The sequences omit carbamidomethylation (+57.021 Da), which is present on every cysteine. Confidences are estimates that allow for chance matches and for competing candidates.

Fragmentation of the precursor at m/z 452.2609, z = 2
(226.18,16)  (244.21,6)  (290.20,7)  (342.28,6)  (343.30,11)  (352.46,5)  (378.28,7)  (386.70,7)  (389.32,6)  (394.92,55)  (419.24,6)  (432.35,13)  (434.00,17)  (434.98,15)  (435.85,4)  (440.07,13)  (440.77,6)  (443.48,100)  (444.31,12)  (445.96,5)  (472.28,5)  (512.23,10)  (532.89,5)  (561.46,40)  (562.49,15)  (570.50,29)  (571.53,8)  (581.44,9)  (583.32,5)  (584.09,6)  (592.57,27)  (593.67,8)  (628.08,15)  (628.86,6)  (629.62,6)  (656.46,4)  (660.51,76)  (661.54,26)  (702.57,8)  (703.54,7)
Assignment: DKVELATK
Confidence: almost certain, 98%
Mods: none
Precursor error: -0.1 ppm
Share of listed intensity explained: 58%
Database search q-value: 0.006
Neutral mass: 902.507 Da
Fragment ions:
- 432.35: y4
- 561.46: y5
- 660.51: y6
- 394.92: y7++
- 244.21: b2
- 343.30: b3
- 472.28: b4
- 656.46: b6
- 226.18: b2-H2O
- 443.48: p-H2O++
- 562.49: y5 M+1
- 661.54: y6 M+1

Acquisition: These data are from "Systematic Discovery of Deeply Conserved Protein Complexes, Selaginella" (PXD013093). The biological source of the sample is Selaginella moellendorffii. Protease: trypsin. Data were collected on Orbitrap Fusion Lumos. The fragment scans are low resolution (about ±0.5 m/z).